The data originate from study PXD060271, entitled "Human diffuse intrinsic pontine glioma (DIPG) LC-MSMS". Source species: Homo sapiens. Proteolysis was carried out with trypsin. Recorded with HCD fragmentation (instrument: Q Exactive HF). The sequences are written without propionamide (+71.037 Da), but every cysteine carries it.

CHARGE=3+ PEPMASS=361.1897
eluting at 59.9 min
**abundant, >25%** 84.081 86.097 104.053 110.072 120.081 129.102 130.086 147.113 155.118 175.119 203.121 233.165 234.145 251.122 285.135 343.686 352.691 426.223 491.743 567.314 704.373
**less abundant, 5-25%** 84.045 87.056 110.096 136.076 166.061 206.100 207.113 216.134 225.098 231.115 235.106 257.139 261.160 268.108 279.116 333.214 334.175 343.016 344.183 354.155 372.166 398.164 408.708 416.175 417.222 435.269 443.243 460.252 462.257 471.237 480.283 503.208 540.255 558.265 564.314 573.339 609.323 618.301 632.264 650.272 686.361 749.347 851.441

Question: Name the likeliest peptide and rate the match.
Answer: VMFHSFVSK
Assignment confidence: near certain

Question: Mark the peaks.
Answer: y1 = 147.11; y2 = 234.15; y3 = 333.21; y4 = 480.28; y5 = 567.31; y6 = 704.37; y6^2 = 352.69; y7 = 851.44; y7^2 = 426.22; y8^2 = 491.74; b2 = 231.12; b6 = 749.35; y1-H2O = 129.10; y1-NH3 = 130.09; y2-H2O = 216.13; y6-H2O = 686.36; y6-H2O^2 = 343.69; y7-H2O^2 = 417.22; a2 = 203.12; int. SF-CO = 207.11; int. HS = 225.10; int. SF = 235.11; int. MF-CO = 251.12; int. FH-CO = 257.14; int. MF = 279.12; int. FH = 285.14; int. SFV = 334.18; int. FHS-H2O = 354.16; int. FHS = 372.17; int. MFH = 416.18; int. HSFV = 471.24; int. MFHS = 503.21; imm(K-NH3) = 84.08; imm(M) = 104.05; imm(H) = 110.07; imm(F) = 120.08

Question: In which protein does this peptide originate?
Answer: Suppressor of SWI4 1 homolog (PPAN, Q9NQ55), residues 295 to 303.

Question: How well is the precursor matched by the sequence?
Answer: Theoretical m/z 361.1882; mass error +4.3 ppm.

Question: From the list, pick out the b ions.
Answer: b2 and b6.

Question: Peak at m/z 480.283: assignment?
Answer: m/z 480.283 is assigned as y4, that is, the last 4 residues (FVSK), charge 1+.